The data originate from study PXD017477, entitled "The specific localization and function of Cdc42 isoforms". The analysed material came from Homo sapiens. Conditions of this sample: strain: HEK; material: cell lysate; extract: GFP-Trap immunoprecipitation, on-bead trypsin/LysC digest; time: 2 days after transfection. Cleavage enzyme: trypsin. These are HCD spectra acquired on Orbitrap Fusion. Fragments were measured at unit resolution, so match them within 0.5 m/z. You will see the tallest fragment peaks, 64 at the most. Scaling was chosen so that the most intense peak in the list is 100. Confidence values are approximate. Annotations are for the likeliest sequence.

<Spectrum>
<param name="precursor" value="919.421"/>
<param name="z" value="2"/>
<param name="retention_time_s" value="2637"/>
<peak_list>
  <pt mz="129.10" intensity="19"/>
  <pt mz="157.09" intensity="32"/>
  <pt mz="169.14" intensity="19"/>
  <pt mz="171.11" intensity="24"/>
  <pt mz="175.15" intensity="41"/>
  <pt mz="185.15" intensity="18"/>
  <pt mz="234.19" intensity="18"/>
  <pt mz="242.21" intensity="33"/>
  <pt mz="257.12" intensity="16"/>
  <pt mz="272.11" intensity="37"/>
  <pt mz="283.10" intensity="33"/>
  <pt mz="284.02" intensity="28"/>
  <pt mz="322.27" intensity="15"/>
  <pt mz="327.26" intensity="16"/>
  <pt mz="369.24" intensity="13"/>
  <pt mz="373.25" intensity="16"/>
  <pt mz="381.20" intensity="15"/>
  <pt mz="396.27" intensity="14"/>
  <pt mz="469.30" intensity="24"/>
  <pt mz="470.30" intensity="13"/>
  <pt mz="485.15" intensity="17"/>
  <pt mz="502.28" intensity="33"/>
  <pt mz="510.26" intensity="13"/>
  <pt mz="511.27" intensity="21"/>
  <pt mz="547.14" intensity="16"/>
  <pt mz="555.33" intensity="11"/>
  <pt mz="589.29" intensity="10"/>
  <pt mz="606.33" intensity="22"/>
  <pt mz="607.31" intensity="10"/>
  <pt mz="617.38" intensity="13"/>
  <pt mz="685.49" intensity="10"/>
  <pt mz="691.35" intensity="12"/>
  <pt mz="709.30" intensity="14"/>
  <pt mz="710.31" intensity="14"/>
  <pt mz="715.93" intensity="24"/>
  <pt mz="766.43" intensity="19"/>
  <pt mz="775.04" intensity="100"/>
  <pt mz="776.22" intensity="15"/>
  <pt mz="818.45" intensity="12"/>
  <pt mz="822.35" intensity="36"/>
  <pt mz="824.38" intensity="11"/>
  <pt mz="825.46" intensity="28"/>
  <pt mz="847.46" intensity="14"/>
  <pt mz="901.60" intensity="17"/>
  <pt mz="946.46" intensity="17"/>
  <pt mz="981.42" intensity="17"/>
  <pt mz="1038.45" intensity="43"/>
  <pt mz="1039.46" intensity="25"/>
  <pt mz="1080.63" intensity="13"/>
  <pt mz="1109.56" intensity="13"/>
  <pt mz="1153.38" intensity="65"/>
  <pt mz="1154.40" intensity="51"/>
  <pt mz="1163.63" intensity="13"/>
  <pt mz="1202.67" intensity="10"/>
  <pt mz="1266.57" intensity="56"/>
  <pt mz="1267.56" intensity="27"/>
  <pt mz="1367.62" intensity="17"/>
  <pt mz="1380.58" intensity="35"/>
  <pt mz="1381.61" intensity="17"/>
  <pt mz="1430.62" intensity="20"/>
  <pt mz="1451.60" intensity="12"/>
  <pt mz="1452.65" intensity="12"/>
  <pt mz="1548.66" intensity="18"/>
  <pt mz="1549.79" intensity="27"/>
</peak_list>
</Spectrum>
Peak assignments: y1 +R (175.15); y2 +F (322.27); y3 +F (469.30); y4 +H (606.33); y6 +SE (822.35); y8 +SE (1038.45); y9 +D (1153.38); y10 +L (1266.57); y11 +N (1380.58); y12 +A (1451.60); y13 +P (1548.66); y13(2+) (775.04); y14(2+) +T (825.46); y1-H2O (157.09); y4-NH3 (589.29); b2-H2O (171.11); b3-H2O (272.11); b4-H2O (369.24); b6-NH3 (555.33); b13(2+) or b7 (685.49); y4 13C (607.31); y8 13C (1039.46); y9 13C (1154.40); y10 13C (1267.56); y11 13C (1381.61); y12 13C (1452.65)
Likeliest peptide: STTPANLDSESEHFFR
Conf.: very high
Next best: n/a
Mods: none | Calculated monoisotopic mass: 1836.8279 Da | Explained intensity: 54% | Cleavages seen: 12 of 15 | From protein: Serine-protein kinase ATM (ATM, Q13315) | Protein positions: 1883-1898 | Protein's organism: Homo sapiens | Precursor neutral mass: 1836.827 Da